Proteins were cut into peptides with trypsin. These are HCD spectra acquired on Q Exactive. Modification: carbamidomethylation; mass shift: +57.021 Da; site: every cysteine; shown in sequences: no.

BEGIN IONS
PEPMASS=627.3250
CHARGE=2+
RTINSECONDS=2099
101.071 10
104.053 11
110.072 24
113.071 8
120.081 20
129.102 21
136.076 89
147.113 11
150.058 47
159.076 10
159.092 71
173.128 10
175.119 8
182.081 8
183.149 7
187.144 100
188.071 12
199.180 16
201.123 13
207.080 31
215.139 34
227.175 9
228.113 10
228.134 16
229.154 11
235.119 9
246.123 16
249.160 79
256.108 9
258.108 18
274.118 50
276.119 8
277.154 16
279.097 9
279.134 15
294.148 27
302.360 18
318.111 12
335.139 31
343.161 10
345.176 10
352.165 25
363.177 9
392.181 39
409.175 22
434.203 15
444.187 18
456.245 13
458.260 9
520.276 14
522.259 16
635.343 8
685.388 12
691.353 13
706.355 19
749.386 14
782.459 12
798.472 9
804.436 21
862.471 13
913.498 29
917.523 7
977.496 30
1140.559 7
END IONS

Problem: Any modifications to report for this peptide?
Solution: Yes, this peptide has oxidation on M9.

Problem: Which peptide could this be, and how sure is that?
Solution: LYDLNLIDM[Oxidation]K [very strong, 99%]

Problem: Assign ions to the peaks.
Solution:
| m/z | ion |
|---|---|
| 104.053 | immonium M |
| 129.102 | y1-18 |
| 136.076 | immonium Y |
| 147.113 | y1 |
| 249.160 | a2 |
| 277.154 | b2 |
| 294.148 | y2 |
| 343.161 | internal DLN |
| 345.176 | y3-64 |
| 392.181 | b3 |
| 409.175 | y3 |
| 456.245 | internal DLNL |
| 458.260 | y4-64 |
| 522.259 | y4 |
| 635.343 | y5 |
| 685.388 | y6-64 |
| 749.386 | y6 |
| 798.472 | y7-64 |
| 862.471 | y7 |
| 913.498 | y8-64 |
| 977.496 | y8 |
| 1140.559 | y9 |

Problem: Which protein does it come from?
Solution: Ubiquinone biosynthesis O-methyltransferase (ubiG, Q5ZUU3), residues 195 to 204.